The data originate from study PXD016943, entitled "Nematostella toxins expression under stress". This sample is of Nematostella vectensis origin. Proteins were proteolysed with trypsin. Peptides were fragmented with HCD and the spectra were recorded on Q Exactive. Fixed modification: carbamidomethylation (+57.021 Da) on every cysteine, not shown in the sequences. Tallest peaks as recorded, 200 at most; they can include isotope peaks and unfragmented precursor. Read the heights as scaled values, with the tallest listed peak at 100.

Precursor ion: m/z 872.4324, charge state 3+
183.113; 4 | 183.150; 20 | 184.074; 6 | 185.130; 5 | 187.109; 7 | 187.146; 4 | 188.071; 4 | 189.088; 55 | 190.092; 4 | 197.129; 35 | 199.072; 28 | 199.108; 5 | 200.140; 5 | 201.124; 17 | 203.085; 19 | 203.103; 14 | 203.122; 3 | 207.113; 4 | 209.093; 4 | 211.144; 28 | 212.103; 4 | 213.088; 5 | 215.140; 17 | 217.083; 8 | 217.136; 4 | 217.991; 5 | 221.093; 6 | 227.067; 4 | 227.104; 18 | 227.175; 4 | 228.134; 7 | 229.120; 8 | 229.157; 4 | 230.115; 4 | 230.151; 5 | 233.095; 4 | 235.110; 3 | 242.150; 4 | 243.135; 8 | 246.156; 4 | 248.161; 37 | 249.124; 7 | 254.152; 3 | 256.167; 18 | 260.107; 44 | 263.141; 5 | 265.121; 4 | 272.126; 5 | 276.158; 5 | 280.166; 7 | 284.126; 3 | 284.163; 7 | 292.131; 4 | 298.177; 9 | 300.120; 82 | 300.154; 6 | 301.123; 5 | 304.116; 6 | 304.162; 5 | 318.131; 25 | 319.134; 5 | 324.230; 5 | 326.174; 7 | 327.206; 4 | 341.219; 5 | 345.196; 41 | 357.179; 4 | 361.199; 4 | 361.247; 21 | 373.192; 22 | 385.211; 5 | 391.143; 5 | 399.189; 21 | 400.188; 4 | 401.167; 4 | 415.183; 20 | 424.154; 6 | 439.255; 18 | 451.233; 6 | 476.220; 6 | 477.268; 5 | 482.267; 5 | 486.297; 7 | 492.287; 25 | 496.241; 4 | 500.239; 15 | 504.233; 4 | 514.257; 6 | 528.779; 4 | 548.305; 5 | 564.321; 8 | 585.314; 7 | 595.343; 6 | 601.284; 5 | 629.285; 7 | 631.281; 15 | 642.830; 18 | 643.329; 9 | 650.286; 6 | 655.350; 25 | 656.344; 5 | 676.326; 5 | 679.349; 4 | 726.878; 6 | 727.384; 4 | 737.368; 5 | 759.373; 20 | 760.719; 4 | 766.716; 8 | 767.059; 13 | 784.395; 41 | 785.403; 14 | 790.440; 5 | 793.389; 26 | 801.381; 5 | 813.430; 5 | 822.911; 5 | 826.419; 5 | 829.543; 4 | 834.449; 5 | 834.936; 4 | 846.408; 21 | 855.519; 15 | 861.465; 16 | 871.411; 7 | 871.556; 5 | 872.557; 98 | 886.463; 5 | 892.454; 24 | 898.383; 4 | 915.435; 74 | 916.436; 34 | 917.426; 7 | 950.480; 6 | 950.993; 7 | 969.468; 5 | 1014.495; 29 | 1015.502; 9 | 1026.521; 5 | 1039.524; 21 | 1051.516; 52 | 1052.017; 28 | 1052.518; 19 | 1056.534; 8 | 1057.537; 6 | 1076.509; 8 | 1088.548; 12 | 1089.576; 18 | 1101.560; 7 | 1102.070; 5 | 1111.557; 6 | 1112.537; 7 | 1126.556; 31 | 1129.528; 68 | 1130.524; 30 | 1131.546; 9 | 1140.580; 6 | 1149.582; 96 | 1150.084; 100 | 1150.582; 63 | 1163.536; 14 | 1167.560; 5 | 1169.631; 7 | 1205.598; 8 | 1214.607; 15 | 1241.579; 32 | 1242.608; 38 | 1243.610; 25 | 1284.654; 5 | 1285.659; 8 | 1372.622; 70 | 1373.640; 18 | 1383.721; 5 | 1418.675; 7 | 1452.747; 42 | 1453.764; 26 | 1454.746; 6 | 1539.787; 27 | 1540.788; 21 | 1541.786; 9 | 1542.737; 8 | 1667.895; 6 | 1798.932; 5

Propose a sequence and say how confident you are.
TSEPVSDTMKSPLLDVMEYMITK (0.99)

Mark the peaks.
248.161	y2
361.247	y3
492.287	y4
655.350	y5
784.395	y6
915.435	y7
1014.495	y8
1129.528	y9
1242.608	y10
1452.747	y12
726.878	y12^2
1539.787	y13
1667.895	y14
834.449	y14^2
1798.932	y15
950.480	y16^2
1051.516	y18^2
1149.582	y20^2
766.716	y20^3
189.088	b2
318.131	b3
415.183	b4
514.257	b5
601.284	b6
1076.509	b10
1163.536	b11
801.381	b15^2
230.151	y2-18
1140.580	y20-18^2
1205.598	y21-17^2
300.120	b3-18
496.241	b5-18
183.150	int. PL-28
187.109	int. VS
187.146	int. IT-28
197.129	int. PV
199.072	int. SE-18
199.108	int. EP-28
201.124	int. LD-28
209.093	int. EP-18
211.144	int. PL
215.140	int. IT
217.083	int. SE
227.104	int. EP
227.175	int. LL
229.120	int. LD
233.095	int. TM
280.166	int. SPL-18
284.163	int. PVS
298.177	int. SPL
304.116	int. SDT
324.230	int. PLL
326.174	int. EPV
399.189	int. PVSD
424.154	int. MEY
439.255	int. PLLD
476.220	int. DTMK
500.239	int. PVSDT
631.281	int. PVSDTM
190.092	b2 iso1
301.123	b3-18 iso1
319.134	b3 iso1
727.384	y12^2 iso1
785.403	y6 iso1
916.436	y7 iso1
1015.502	y8 iso1
1052.017	y18^2 iso1
1052.518	y18^2 iso2
1130.524	y9 iso1
1150.084	y20^2 iso1
1150.582	y20^2 iso2
1243.610	y10 iso1
1540.788	y13 iso1
1541.786	y13 iso2